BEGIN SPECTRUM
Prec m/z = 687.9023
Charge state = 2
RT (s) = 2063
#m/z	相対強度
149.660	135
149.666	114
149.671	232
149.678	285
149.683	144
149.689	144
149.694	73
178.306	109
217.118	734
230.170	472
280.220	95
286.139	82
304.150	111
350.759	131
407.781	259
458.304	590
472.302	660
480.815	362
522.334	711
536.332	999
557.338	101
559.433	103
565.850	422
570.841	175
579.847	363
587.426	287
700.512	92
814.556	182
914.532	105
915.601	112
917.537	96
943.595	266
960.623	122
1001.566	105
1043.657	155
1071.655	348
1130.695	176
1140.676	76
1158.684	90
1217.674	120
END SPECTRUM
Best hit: (tmt)-K(tmt)LNEQSPT
Match probability: 99%
PTMs: a TMT 6/10/11-plex tag on the N-terminus and a TMT 6/10/11-plex tag on K1
Molecular formula: C54[13C]8H105N13[15N]2O19
Theoretical neutral mass: 1373.7920 Da
Error: -1.4 ppm
Share of listed intensity explained: 55%
Protein: Vesicle-trafficking protein SEC22b (Sec22b, O08547)
Position in protein: 43-50
Specificity: one end was not made by the enzyme
Order not fixed by the main ion series: P7-T8
Labelled peaks: 217.118 y(2); 230.170 intact tag; 286.139 y(3)-H2O; 304.150 y(3); 472.302 b(4)^2; 536.332 b(5)^2; 559.433 a(1); 570.841 b(6)-H2O^2; 579.847 b(6)^2; 587.426 b(1); 700.512 b(2); 814.556 b(3); 915.601 a(4); 943.595 b(4); 1043.657 a(5); 1071.655 b(5); 1130.695 a(6); 1140.676 b(6)-H2O; 1158.684 b(6)

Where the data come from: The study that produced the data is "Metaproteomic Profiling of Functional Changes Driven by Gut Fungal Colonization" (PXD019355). The origin of the sample is Mus musculus. Recorded for this sample: material: jejunal tissue. For digestion, trypsin was used. Instrument: Orbitrap Fusion Lumos, HCD.